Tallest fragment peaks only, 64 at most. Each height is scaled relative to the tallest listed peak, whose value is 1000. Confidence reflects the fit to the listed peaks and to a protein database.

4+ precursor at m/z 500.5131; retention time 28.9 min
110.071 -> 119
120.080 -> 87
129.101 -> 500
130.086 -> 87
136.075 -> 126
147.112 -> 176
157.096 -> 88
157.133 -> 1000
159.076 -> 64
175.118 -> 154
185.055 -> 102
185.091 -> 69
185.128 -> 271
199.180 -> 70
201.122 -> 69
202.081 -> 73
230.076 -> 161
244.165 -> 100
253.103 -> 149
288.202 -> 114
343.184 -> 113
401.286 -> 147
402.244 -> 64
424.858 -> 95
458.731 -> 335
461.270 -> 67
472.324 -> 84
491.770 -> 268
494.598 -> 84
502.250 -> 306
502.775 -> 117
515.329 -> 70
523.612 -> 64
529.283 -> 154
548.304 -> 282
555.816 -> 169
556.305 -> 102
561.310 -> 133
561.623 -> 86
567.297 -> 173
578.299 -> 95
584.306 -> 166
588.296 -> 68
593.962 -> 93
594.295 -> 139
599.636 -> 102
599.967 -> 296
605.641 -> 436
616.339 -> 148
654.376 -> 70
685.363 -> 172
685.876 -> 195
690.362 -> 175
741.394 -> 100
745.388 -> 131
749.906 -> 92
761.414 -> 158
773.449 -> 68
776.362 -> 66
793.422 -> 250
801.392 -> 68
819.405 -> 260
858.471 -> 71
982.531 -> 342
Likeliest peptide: ALDNSQM(+15.99)IKPSLHSLSNK, probability 0.99
Modifications: oxidation on M7 | Chemical formula: C84H143N25O29S | Monoisotopic mass: 1998.0204 Da | Mass error: +1.4 ppm | Bonds covered: 11 of 17 | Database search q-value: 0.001 | Source protein: RNA polymerase-associated protein RTF1 (RTF1, P53064) | Measured neutral mass: 1998.023 Da
Assignments: y1 +K (147.112) | y4 +LSN (461.270) | y5 +S (548.304) | y6 +H (685.363) | y6++ (343.184) | y9 +PSL (982.531) | y9++ (491.770) | y10++ +K (555.816) | y12++ +M(+15.99)I (685.876) | y13++ +Q (749.906) | y14++ +S (793.422) | y14+++ (529.283) | y15+++ +N (567.297) | y16+++ +D (605.641) | b2 +AL (185.128) | y1-H2O (129.101) | y1-NH3 (130.086) | y13-NH3++ (741.394) | a2 (157.133) | internal PS-CO (157.096) | internal PS (185.091) | internal SL (201.122) | internal NS (202.081) | internal DN (230.076) | imm(H) (110.071)

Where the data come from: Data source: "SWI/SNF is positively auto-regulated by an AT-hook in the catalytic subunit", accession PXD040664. Source organism: Saccharomyces cerevisiae. The sample: material: purified SWI/SNF complex bound to nucleosomes; treatment: BS3 crosslinking; dose: 115 uM BS3; time: 2 h crosslinking. The peptides result from digestion with trypsin. How were the spectra acquired? On LTQ Orbitrap Elite, using HCD.